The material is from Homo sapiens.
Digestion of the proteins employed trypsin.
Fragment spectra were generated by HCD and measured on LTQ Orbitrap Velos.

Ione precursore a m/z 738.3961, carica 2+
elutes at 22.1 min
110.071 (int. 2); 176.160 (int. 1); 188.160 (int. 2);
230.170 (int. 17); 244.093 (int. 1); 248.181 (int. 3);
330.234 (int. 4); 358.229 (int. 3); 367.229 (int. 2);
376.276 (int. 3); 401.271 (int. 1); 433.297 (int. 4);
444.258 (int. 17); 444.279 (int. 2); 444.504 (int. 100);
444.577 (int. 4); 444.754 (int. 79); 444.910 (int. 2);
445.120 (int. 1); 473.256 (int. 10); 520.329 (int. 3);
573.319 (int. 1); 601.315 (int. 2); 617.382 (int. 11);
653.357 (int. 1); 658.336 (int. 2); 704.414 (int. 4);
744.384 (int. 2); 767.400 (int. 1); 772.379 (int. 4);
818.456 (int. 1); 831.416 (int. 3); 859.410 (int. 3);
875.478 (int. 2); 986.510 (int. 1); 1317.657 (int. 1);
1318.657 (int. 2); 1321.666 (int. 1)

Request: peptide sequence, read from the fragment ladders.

The precursor, m/z 738.3961 with charge state 2+, has neutral mass 1474.778 Da.

The y ladder begins at 19.018 (water plus a proton) and is read from the C-terminus:
y1 376.276: +357.258 = K(+229.16)
y2 433.297: +57.021 = G
y3 520.329: +87.032 = S
y4 617.382: +97.053 = P
y5 704.414: +87.032 = S
y6 818.456: +114.042 = N
y7 875.478: +57.022 = G
MH+ - last y ion: 600.31 = an unresolved gap

Starting from a proton (1.007), the b series reads from the N-terminus:
b1 358.229: +357.222 = Q with the terminal +229.16
b2 473.256: +115.027 = D
b3 601.315: +128.059 = Q
b4 658.336: +57.021 = G
b5 772.379: +114.043 = N
b6 859.410: +87.031 = S

The sequence assigned to this spectrum is [+229.1629]-QDQGNSPSGK[+229.1629], and its computed mass is 1474.778 Da.

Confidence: 99%
What each peak is: y1 = 376.276; y2 = 433.297; y3 = 520.329; y4 = 617.382; y5 = 704.414; y6 = 818.456; y7 = 875.478; b1 = 358.229; b2 = 473.256; b3 = 601.315; b4 = 658.336; b5 = 772.379; b6 = 859.410; y8-NH3 = 986.510; a1 = 330.234; a3 = 573.319; a5 = 744.384; a6 = 831.416; cleaved tag = 230.170